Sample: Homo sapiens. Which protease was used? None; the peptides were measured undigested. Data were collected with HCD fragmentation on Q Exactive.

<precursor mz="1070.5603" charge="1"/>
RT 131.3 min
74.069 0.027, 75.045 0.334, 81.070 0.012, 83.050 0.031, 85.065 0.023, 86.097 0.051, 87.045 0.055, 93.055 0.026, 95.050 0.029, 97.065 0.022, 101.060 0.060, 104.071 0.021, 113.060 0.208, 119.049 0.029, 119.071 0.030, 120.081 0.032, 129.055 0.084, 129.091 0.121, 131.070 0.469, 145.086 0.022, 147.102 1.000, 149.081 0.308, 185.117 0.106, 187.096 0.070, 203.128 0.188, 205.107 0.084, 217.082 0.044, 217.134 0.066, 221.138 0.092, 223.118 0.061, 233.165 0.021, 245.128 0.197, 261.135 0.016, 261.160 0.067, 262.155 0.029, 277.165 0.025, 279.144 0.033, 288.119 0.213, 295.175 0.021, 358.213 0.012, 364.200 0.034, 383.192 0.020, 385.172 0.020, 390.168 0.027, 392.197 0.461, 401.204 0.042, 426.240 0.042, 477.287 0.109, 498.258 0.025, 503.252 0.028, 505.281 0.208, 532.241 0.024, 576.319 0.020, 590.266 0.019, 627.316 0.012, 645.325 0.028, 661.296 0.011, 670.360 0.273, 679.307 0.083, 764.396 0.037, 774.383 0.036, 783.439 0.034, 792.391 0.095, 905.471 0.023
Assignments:
426.240 → y3 +FLF
670.360 → y5 +PF
783.439 → y6 +L
217.082 → b2 +SE
288.119 → b3 +A
401.204 → b4 +L
498.258 → b5 +P
645.325 → b6 +F
792.391 → b7 +F
905.471 → b8 +L
261.160 → y2-H2O
383.192 → b4-H2O
627.316 → b6-H2O
774.383 → b7-H2O
764.396 → a7
86.097 → L/I immonium
120.081 → F immonium
Best match: SEALPFFLF (high, 99%)
Modified residues: none
Bond coverage: 7 of 8
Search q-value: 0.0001
From protein: Kynurenine formamidase (AFMID, Q63HM1)
Order not shown by the fragments: S1-E2